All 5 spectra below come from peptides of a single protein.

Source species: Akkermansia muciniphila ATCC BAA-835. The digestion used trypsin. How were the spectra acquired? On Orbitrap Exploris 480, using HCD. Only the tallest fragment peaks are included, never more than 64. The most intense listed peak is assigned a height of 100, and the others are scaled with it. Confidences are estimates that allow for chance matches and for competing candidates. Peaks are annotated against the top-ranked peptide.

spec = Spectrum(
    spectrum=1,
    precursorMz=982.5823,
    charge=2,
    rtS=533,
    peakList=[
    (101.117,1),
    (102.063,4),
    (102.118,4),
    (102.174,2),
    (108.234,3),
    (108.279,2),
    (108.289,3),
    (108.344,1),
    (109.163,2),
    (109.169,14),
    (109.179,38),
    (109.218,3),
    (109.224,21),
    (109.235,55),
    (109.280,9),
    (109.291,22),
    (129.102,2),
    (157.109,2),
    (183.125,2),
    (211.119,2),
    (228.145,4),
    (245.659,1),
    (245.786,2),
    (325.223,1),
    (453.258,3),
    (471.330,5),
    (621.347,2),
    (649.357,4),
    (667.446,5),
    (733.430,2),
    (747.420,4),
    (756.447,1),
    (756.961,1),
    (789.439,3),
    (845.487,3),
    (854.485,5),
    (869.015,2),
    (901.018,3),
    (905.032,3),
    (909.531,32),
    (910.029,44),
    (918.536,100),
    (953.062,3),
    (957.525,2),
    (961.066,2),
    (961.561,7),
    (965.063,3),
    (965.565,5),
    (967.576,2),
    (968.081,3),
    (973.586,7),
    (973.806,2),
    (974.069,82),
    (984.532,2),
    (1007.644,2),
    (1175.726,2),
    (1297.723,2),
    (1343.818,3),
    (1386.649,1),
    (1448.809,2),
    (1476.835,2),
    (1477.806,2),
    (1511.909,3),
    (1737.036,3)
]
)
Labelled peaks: 129.102 y1-H2O; 211.119 b2-NH3; 228.145 b2; 325.223 int(PVK); 453.258 b4; 471.330 y4; 621.347 b6; 649.357 b13^2+; 667.446 y6; 747.420 b15^2+; 756.447 y15^2+; 789.439 b8; 845.487 b17^2+; 869.015 y17^2+; 901.018 b18-NH3^2+; 909.531 b18^2+; 910.029 b18^2+ isotope; 957.525 b10; 973.586 prec-H2O^2+; 974.069 prec-NH3^2+; 1007.644 y9; 1175.726 y11; 1297.723 b13; 1343.818 y13; 1476.835 b15-NH3; 1511.909 y15; 1737.036 y17
First choice: RAPQPAPAPAPSRPVPVKK 0.99

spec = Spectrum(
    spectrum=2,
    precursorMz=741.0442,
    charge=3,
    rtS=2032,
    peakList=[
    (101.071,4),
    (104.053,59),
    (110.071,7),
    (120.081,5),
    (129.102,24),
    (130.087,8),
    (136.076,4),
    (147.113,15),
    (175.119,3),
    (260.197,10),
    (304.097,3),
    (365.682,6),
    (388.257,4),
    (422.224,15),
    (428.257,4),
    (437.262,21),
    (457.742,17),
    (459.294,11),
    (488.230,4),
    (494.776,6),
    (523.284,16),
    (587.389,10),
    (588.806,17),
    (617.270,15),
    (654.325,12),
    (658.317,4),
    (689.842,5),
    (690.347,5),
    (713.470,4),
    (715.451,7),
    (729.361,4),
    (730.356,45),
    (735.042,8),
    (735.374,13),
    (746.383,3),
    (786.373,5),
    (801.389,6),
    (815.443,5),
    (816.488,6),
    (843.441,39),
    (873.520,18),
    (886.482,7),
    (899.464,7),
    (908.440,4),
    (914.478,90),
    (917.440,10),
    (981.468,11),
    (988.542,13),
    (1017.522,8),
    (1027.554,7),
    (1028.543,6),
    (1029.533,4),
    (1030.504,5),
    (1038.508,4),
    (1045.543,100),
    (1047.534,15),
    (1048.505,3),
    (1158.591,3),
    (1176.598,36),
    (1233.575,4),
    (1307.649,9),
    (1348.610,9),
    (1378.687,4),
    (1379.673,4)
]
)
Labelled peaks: 101.071 Imm-Q; 104.053 Imm-M; 129.102 y1-H2O; 130.087 y1-NH3; 147.113 y1; 260.197 y2; 304.097 int(MGD); 365.682 b6^2+; 388.257 y3; 422.224 b7^2+; 428.257 y8-H2O^2+; 437.262 y8^2+; 457.742 b8^2+; 459.294 y4; 488.230 b4; 494.776 y9^2+; 523.284 y10^2+; 587.389 y5; 588.806 y11^2+; 617.270 b5; 654.325 y12^2+; 689.842 y13^2+; 690.347 y13^2+ isotope; 715.451 y6; 730.356 b6; 735.042 prec-H2O^3+; 735.374 prec-NH3^3+; 746.383 y14^2+; 815.443 a7; 816.488 y7; 843.441 b7; 873.520 y8; 886.482 a8; 908.440 b17-H2O^2+; 914.478 b8; 917.440 b17^2+; 981.468 b18^2+; 988.542 y9; 1027.554 y10-H2O; 1028.543 y10-NH3; 1158.591 y11-H2O; 1176.598 y11; 1233.575 b11; 1307.649 y12; 1348.610 b12; 1378.687 y13
First choice: ARMEELLAMMGDGTQKAQLK 0.99

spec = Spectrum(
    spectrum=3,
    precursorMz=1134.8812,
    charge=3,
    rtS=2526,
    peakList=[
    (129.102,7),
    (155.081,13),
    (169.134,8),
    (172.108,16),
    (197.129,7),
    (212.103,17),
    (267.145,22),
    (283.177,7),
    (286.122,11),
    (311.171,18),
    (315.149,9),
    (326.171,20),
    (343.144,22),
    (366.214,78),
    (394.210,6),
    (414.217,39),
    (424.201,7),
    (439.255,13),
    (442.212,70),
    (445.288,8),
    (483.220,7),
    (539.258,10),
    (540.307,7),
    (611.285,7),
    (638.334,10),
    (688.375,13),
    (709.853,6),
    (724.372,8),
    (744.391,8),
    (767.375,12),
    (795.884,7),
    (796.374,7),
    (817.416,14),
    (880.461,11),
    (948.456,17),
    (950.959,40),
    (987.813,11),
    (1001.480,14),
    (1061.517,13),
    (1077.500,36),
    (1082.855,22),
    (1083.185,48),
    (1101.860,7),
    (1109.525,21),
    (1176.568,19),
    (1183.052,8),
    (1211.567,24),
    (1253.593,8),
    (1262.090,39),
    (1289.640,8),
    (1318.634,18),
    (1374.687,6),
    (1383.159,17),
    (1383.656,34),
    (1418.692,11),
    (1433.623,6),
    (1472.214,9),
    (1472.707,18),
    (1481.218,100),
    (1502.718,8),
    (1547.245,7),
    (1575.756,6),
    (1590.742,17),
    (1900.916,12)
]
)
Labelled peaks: 129.102 a2; 155.081 int(GP); 169.134 int(PV-CO); 197.129 int(PV); 212.103 int(PN); 283.177 a4; 286.122 int(PGM); 311.171 b4; 326.171 int(PVE); 343.144 int(GPGM); 414.217 a5; 424.201 b5-H2O; 439.255 int(PVEI); 442.212 b5; 445.288 y4; 483.220 int(PNVGD); 540.307 int(PVEIT); 611.285 int(PGMPVE); 638.334 b7; 688.375 y6; 709.853 y12^2+; 767.375 b8; 817.416 y7; 880.461 b9; 948.456 y8; 950.959 y17^2+; 1001.480 y18^2+; 1077.500 y9; 1082.855 y30^3+; 1083.185 y30^3+ isotope; 1101.860 y31^3+; 1109.525 y20^2+; 1176.568 y10; 1183.052 y21^2+; 1211.567 y22^2+; 1262.090 y23^2+; 1289.640 y11; 1318.634 y24^2+; 1383.159 y25^2+; 1383.656 b14-H2O; 1418.692 y12; 1472.214 y27-H2O^2+; 1472.707 y27-NH3^2+; 1481.218 y27^2+; 1502.718 b15; 1590.742 y14; 1900.916 y17
First choice: VGPGMPVEITGFSETPNVGDELVEMENERAAK 0.99

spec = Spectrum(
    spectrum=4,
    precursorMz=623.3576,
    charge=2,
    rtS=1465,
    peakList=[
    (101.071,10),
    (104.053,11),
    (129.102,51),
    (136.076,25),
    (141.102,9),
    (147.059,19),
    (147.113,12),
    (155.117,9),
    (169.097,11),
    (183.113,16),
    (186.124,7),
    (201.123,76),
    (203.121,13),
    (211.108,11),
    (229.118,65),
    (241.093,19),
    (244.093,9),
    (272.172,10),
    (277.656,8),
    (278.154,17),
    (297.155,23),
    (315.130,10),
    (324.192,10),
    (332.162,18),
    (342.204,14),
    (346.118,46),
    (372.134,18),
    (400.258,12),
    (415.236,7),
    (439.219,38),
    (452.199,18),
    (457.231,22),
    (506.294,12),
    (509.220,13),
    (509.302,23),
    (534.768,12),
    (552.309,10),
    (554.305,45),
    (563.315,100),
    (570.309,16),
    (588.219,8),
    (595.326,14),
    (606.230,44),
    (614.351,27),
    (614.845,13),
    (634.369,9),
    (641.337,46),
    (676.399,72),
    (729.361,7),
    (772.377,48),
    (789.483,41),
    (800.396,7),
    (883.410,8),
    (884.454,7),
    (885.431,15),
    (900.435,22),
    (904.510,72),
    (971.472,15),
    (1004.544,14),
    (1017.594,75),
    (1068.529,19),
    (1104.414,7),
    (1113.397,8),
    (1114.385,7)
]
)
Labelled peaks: 129.102 y1-H2O; 147.113 y1; 201.123 a2; 211.108 b2-H2O; 229.118 b2; 324.192 b3-H2O; 342.204 b3; 439.219 b4-H2O; 457.231 b4; 506.294 y5; 509.302 y10^2+; 563.315 y6; 570.309 b5; 614.351 prec-H2O^2+; 614.845 prec-NH3^2+; 676.399 y7; 789.483 y8; 904.510 y9; 1017.594 y10
First choice: EVLDLIGGSSKK 0.99
Looks chimeric with: VMNEAIAAPAQMSPNAPR, 3+, precursor 623.31. Ions: 272.172 y2; 554.305 y5; 641.337 y6; 729.361 b7; 772.377 y7; 800.396 b8; 900.435 y8; 971.472 y9; 1068.529 y10

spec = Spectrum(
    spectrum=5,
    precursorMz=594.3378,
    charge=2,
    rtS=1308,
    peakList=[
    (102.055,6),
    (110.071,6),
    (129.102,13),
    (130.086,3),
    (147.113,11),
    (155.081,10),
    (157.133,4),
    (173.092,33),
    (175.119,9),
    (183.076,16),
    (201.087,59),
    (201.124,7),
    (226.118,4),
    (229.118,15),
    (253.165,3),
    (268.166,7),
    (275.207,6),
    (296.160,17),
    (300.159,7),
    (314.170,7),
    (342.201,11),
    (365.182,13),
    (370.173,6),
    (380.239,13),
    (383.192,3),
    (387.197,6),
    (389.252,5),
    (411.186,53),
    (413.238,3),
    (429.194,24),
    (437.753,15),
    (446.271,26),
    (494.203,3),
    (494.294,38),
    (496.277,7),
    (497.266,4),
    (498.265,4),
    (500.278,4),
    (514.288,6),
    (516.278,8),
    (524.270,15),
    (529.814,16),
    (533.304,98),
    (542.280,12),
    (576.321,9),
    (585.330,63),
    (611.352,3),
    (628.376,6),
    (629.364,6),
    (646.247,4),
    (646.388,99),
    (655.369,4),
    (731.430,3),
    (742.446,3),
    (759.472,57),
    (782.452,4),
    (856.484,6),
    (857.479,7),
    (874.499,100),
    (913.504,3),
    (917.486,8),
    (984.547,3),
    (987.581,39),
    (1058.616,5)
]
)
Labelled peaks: 102.055 a1; 129.102 y1-H2O; 130.086 y1-NH3; 147.113 y1; 173.092 a2; 183.076 b2-H2O; 201.087 b2; 201.124 int(LS); 229.118 int(LD); 275.207 y2; 296.160 b3-H2O; 314.170 b3; 342.201 int(LDL); 380.239 y7^2+; 387.197 int(SGNK); 389.252 y3; 411.186 b4-H2O; 413.238 int(ALDL); 429.194 b4; 437.753 y8^2+; 446.271 y4; 494.294 y9^2+; 514.288 a5; 516.278 y5-NH3; 524.270 b5-H2O; 529.814 y10^2+; 533.304 y5; 542.280 b5; 585.330 prec-H2O^2+; 628.376 y6-H2O; 629.364 y6-NH3; 646.388 y6; 655.369 b6; 742.446 y7-NH3; 759.472 y7; 856.484 y8-H2O; 857.479 y8-NH3; 874.499 y8; 987.581 y9; 1058.616 y10
First choice: EALDLLSGNKK 0.99

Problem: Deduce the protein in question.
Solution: Translation initiation factor IF-2 (infB, B2UQQ3).

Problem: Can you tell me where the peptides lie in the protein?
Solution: EVLDLIGGSSKK (13-24), RAPQPAPAPAPSRPVPVKK (26-44), EALDLLSGNKK (45-55), VGPGMPVEITGFSETPNVGDELVEMENERAAK (414-445), ARMEELLAMMGDGTQKAQLK (466-485).

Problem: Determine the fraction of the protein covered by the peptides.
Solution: They account for 94 of the protein's 683 residues (14%).